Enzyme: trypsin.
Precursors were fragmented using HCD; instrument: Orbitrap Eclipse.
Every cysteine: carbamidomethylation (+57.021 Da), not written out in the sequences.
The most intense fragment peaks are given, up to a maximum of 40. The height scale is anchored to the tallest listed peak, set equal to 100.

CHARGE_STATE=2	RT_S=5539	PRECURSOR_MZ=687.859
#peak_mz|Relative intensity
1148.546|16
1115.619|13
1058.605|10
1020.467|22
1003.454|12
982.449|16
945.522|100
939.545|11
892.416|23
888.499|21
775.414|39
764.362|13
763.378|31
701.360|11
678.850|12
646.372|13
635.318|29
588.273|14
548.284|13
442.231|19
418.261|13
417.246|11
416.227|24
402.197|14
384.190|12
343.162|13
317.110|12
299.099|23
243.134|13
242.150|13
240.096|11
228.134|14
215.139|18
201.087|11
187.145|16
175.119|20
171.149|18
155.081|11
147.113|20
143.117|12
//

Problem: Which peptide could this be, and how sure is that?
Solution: DGSGLGLEEVTGLK [almost certain, 99%]

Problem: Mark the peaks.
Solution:
147.113 → y_1
228.134 → int(GLG)
299.099 → b_4-H2O
317.110 → b_4
418.261 → y_4
646.372 → y_6
678.850 → precursor-H2O^2
775.414 → y_7
888.499 → y_8
945.522 → y_9
1058.605 → y_10
1115.619 → y_11

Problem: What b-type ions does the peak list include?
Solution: b4.

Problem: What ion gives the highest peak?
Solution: Assignment for m/z 945.522: y_9, i.e. the last 9 residues (GLEEVTGLK), charge 1+.

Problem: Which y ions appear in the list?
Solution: y1, y4, y6, y7, y8, y9, y10 and y11.

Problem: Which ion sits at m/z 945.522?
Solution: The peak at m/z 945.522 belongs to y_9, i.e. the last 9 residues (GLEEVTGLK), charge 1+.